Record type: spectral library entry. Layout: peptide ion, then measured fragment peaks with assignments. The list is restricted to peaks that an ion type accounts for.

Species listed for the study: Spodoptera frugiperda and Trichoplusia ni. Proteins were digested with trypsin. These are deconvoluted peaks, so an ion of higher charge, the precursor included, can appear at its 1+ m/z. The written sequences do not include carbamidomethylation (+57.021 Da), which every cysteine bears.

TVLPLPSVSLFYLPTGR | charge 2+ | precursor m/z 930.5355
167.082: 14 int PS-H2O, 173.129: 117 a2, 183.149: 119 int LP-CO, 185.092: 24 int PS
201.124: 186 b2, 211.145: 90 int LP, 266.150: 30 int PSV-H2O, 284.161: 21 int PSV
296.198: 11 b3-H2O, 298.178: 15 int LPS, 314.208: 39 b3, 324.229: 19 int LPL
371.193: 19 int PSVS, 383.267: 12 a4, 393.252: 14 b4-H2O, 411.261: 49 b4
413.217: 19 y4-NH3, 430.241: 131 y4, 543.324: 47 y5, 631.347: 17 int PSVSLF
706.388: 97 y6, 830.482: 17 y15++, 853.458: 163 y7, 966.541: 66 y8
1053.573: 245 y9, 1152.641: 74 y10, 1239.671: 104 y11, 1318.716: 16 y12-H2O
1319.702: 13 y12-NH3, 1336.726: 1000 y12, 1449.818: 79 y13, 1546.861: 518 y14
1659.952: 11 y15
Estimated confidence: 0.99

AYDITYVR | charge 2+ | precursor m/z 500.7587
136.076: 307 immonium Y, 175.119: 57 y1, 207.113: 471 a2, 235.108: 102 b2
251.103: 14 int YD-CO, 257.161: 25 y2-NH3, 265.120: 12 int TY, 274.188: 20 y2
279.098: 78 int YD, 312.156: 16 int DIT-H2O, 330.167: 17 int DIT, 350.135: 173 b3
420.225: 22 y3-NH3, 437.251: 86 y3, 521.274: 14 y4-NH3, 538.299: 360 y4
651.383: 307 y5, 748.400: 24 y6-H2O, 749.391: 18 y6-NH3, 766.410: 1000 y6
929.474: 61 y7
Estimated confidence: 0.99